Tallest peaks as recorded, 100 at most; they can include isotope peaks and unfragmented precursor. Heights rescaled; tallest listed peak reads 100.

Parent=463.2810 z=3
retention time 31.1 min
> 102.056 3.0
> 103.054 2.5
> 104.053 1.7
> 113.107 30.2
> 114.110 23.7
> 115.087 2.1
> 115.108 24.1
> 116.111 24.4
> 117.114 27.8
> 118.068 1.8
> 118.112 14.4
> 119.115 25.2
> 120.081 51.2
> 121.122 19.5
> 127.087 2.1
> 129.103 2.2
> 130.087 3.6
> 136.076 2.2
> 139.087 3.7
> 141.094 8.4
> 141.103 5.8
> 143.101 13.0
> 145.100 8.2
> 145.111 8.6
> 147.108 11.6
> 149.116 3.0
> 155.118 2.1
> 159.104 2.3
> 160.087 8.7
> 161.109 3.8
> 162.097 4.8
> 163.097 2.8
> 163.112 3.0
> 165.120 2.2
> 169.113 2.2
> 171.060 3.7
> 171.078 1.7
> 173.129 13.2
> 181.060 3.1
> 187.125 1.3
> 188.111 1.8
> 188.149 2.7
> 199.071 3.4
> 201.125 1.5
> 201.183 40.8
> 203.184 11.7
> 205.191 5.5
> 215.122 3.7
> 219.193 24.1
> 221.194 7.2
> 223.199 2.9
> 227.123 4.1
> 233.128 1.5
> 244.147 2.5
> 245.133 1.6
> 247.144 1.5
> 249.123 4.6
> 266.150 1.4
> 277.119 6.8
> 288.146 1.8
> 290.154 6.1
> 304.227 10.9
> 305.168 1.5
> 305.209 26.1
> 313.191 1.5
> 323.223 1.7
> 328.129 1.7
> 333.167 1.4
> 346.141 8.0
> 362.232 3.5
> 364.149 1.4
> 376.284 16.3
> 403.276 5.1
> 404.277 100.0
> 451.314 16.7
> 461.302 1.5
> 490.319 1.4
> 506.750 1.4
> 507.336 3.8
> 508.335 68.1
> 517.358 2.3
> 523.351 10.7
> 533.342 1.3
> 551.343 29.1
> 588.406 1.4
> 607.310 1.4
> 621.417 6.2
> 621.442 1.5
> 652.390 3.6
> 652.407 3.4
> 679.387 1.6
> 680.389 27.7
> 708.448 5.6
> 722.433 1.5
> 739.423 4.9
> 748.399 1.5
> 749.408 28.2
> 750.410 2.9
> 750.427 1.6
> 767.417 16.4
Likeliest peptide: [+304.2054]-VFESIGK[+304.2054]
Estimated probability: 99%
Other candidates: none
Precursor error: -8.7 ppm; Matched intensity: 59%; Bond coverage: 6 of 6; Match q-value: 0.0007; Observed mass: 1386.821 Da; Order not shown by the fragments: none
Matched peaks:
- 404.277: b1
- 508.335: y2
- 113.107: reporter ion
- 551.343: b2
- 749.408: b4-H2O
- 117.114: reporter ion
- 680.389: b3
- 305.209: tag ion
- 119.115: reporter ion
- 116.111: reporter ion
- 115.108: reporter ion
- 114.110: reporter ion
- 121.122: reporter ion
- 451.314: y1
- 767.417: b4
- 376.284: a1
- 118.112: reporter ion
- 523.351: a2
- 621.417: y3
- 708.448: y4
- 739.423: a4
- 652.390: a3
- 750.410: b4-H2O iso1
- 364.149: internal-FES

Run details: Sample from Mus musculus. Experimental condition: material: cultured fibroblast cells; time: 24 h treatment; medium: DMEM with 10% fetal bovine serum; mixed in run: normal NIH-3T3 and Ras-transformed NIH-3T3 cells treated with vehicle (DMSO), geldanamycin, PU-H71 or pochoxime A. The enzyme used for digestion was trypsin. Instrument used: TripleTOF 5600.